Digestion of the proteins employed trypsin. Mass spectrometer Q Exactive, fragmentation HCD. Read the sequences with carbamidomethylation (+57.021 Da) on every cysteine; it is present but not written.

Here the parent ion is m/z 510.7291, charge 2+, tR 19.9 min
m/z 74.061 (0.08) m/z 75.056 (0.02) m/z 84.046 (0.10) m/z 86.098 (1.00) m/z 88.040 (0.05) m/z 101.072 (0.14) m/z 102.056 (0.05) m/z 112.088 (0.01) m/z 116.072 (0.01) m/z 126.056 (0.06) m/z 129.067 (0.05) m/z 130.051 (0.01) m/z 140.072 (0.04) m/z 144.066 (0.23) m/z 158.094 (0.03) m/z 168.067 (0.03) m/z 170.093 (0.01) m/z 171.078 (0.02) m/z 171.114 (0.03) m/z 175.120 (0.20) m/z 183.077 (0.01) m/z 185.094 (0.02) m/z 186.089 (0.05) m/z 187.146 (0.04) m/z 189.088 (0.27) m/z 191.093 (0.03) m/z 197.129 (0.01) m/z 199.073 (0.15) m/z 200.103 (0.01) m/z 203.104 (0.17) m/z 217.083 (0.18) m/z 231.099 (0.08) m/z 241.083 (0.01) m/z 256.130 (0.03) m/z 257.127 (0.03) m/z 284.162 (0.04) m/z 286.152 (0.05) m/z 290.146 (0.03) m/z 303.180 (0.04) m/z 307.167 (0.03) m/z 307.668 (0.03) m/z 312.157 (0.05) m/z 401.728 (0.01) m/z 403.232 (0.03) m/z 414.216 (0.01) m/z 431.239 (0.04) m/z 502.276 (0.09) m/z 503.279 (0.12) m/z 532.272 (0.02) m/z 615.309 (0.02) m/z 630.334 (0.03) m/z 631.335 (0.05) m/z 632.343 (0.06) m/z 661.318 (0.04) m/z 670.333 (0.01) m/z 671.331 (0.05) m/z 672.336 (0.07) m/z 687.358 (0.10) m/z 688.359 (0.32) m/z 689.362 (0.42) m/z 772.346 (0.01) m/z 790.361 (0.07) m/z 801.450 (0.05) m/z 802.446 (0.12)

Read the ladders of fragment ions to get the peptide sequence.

Precursor m/z 510.7291, charge 2+, neutral mass 1019.444 Da.

y series, reading in from the C-terminus, initial value water plus a proton (19.018):
y1 175.120: +156.102 = R
y2 290.146: +115.026 = D
y3 403.232: +113.086 = L/I
y4 532.272: +129.040 = E
y5 661.318: +129.046 = E
y6 790.361: +129.043 = E
From the last y ion to the whole peptide (MH+): 230.09 = a gap that may be E + T, or M + V (this step gives no order)

These steps get as far as <gap 230.09>EEELDR, leaving the gaps open. Any L could be I.

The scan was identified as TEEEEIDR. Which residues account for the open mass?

- TE: calculated 230.090, observed 230.09
The peptide's calculated mass is 1019.441 Da.

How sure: firm, 99%
Matched peaks:
74.06 a1
84.05 E-H2O immonium
86.10 L/I immonium
88.04 D immonium
102.06 E immonium
112.09 R-NH3 immonium
158.09 y1-NH3
175.12 y1
203.10 a2
231.10 b2
290.15 y2
403.23 y3
532.27 y4
661.32 y5
772.35 y6-H2O
790.36 y6